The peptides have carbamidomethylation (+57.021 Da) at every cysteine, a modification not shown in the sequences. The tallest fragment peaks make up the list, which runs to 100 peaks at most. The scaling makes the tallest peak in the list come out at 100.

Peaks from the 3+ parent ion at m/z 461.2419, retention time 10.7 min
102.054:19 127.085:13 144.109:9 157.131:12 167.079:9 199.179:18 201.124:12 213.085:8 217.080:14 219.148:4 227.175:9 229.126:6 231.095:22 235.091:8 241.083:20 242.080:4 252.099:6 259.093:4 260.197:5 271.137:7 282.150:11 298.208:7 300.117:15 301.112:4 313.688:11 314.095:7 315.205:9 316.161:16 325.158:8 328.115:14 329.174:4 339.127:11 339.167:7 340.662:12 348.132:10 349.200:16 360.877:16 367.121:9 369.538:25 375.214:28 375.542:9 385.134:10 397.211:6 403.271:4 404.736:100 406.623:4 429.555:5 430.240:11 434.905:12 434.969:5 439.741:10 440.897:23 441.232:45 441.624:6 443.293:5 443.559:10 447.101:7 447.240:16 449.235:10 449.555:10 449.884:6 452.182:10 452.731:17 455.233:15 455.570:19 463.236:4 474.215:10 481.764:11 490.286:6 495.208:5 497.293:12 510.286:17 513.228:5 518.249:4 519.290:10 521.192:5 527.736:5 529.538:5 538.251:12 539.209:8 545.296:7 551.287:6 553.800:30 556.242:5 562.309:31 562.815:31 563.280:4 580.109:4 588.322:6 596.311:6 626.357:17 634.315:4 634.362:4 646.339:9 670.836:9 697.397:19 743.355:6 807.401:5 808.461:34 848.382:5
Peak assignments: -
Peptide call: no peptide assigned
Precursor neutral mass: 1380.704 Da

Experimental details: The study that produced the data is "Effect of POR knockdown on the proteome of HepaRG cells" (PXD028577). Taxonomy: Homo sapiens. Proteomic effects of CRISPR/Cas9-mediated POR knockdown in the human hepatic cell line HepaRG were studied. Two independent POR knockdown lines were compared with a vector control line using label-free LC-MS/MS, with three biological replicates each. Experimental condition: strain: HepaRG; material: differentiated HepaRG cells. The digest was prepared with trypsin. Mass spectrometer used: 6550 iFunnel Q-TOF LC/MS.